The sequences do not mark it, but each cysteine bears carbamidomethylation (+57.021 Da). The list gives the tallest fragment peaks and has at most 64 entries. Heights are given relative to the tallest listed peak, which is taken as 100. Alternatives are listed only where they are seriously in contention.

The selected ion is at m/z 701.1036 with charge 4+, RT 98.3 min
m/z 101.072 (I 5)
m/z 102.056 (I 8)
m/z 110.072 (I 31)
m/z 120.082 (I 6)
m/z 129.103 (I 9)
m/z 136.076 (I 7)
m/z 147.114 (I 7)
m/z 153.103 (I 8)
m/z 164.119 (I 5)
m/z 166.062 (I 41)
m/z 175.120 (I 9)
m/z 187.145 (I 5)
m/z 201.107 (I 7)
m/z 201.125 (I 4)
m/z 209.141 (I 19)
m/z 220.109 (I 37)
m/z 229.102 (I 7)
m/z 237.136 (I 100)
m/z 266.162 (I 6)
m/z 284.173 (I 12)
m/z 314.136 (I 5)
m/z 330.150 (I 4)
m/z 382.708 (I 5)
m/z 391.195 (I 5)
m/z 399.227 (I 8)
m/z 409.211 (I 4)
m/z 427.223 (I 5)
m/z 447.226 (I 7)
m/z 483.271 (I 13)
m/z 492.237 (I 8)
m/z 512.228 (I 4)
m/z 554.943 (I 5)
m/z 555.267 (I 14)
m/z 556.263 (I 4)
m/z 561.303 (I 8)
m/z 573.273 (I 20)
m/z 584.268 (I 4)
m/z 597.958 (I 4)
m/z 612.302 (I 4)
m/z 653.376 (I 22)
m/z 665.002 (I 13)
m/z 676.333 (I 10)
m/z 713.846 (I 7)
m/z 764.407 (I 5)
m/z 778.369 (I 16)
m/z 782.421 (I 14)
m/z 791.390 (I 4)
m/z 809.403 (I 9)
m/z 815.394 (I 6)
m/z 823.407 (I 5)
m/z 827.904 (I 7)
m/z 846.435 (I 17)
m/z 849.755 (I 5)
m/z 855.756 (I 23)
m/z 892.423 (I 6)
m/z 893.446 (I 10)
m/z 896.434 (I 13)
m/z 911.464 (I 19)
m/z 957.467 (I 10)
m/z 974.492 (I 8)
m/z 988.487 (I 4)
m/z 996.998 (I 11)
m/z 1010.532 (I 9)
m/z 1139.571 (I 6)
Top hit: VHPMTKDPGGHYTLQEVEEGLAQHK (high)
Modifications: none | Molecular formula: C122H189N35O39S | Source protein: Alanine--glyoxylate aminotransferase (AGXT, P21549) | Residues: 123-147 | Organism: Homo sapiens | Measured neutral mass: 2800.385 Da | Stretches of unproven order: M4-D7, P8-Q15, G20-L21, A22-Q23
Identified fragments:
imm Q	101.07
imm E	102.06
imm H	110.07
y1-H2O	129.10
imm Y	136.08
y1	147.11
int. PM-CO	201.11
a2	209.14
int. PM	229.10
b2	237.14
y2-H2O	266.16
y2	284.17
int. PMT	330.15
y7-H2O++	382.71
y4	483.27
int. PGGHY	512.23
b15+++	554.94
int. PMTKD	573.27
b16+++	597.96
y6	653.38
y18+++	665.00
y24++++	676.33
y7-H2O	764.41
y7	782.42
b7-H2O	791.39
b7	809.40
y22+++	823.41
y23+++	855.76
y8-H2O	893.45
b16++	896.43
y8	911.46
y18-NH3++	988.49
y18++	997.00
y9	1010.53
y10	1139.57

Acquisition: The sample derives from Homo sapiens. Recorded for this sample: method: Q Exactive, LC-MS/MS. Enzyme: trypsin. Fragmentation technique: HCD.